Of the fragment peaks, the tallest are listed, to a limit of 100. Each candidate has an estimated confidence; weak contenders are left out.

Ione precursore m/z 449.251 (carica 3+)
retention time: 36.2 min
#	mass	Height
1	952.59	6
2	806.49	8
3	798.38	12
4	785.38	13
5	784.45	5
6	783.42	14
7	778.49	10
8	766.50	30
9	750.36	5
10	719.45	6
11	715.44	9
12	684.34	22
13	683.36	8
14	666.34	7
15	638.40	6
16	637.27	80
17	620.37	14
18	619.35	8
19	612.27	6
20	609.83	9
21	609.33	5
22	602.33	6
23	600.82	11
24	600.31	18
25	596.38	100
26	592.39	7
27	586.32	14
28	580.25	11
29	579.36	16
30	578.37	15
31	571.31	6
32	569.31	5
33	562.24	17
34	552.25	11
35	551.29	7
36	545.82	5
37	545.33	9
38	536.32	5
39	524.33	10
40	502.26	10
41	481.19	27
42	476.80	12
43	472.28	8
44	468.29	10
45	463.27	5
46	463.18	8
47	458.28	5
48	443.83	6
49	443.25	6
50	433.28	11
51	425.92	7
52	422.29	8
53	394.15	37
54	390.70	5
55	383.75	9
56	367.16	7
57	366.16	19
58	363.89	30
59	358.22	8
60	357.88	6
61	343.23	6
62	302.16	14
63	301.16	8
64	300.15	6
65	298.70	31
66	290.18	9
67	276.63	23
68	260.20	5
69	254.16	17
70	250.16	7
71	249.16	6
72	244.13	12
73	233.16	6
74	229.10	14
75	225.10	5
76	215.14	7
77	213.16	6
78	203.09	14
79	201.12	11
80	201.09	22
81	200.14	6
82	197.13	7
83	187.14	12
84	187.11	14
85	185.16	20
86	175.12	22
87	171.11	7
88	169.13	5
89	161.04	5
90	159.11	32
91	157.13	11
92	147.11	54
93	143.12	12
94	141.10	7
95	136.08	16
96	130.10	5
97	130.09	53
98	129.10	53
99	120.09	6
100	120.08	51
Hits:
1. C(pyrocam)IHSVGLPRPVK | more likely than not, 75%
Fragment assignments: 596.38 (y5); 637.27 (b6); 147.11 (y1); 130.09 (y1-NH3); 129.10 (y1-H2O); 394.15 (b3); 159.11 (int(SV-CO)); 298.70 (y5++); 766.50 (y7); 363.89 (y10+++); 481.19 (b4); 366.16 (a3); 254.16 (int(PR)); 562.24 (b5-H2O); 579.36 (y5-NH3); 187.11 (int(SV)); 229.10 (a2); 476.80 (y9++); 143.12 (int(GL-CO)); 244.13 (int(SVG)); 552.25 (a5); 433.28 (y8++); 580.25 (b5); 502.26 (b9++); 383.75 (y7++); 290.18 (y5-NH3++); 545.33 (y10++); 463.18 (b4-H2O); 197.13 (int(PV)); 171.11 (int(GL)); 343.23 (y3); 443.25 (precursor-H2O+++); 952.59 (y9); 225.10 (int(HS)); 169.13 (int(PV-CO)); 750.36 (b7); 536.32 (y10-H2O++)

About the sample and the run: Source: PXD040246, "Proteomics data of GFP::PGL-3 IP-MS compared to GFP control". The sample was taken from Caenorhabditis elegans. The sample: material: embryos; treatment: heat stress (26 °C); extract: GFP-Trap immunoprecipitation. The digestion used trypsin. Instrument = Orbitrap Exploris 480; fragmentation = HCD.